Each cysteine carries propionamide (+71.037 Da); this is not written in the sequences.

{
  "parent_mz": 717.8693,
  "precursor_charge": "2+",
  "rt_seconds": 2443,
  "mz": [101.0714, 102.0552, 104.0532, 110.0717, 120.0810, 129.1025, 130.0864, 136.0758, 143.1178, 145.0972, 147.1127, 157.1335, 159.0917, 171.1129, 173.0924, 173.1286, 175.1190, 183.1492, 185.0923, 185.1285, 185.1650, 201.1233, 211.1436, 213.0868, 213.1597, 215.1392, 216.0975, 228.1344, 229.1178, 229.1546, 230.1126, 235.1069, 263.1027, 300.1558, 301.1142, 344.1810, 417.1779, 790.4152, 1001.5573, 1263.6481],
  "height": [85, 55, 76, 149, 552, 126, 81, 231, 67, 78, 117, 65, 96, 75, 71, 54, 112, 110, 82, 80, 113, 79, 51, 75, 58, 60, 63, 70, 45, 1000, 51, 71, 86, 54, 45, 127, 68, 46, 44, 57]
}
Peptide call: TAGYGINILGMDPL
Probability correct: 85%
Mods: none; Theoretical neutral mass: 1433.7225 Da; Mass error: +1.1 ppm; From protein: Complement component C9 (C9, P02748); Position in protein: 155-168; Precursor neutral mass: 1433.724 Da
Annotated peaks: imm M = 104.0532 | imm Y = 136.0758 | a2+ = 145.0972 | b2+ = 173.0924 | y2-H2O+ = 211.1436 | y2+ = 229.1546 | b3+ = 230.1126 | y3+ = 344.1810 | internal LGMD = 417.1779 | b8+ = 790.4152

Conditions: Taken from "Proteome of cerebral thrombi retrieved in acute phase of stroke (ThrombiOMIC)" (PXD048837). organism=Homo sapiens. Conditions of this sample: material: cerebral thrombus; clinical group: acute ischemic stroke with large vessel occlusion; treatment: mechanical thrombectomy; extract: gel portion 130-40 kDa, in-gel tryptic digest. Proteins were digested with trypsin. Acquisition: HCD on Q Exactive.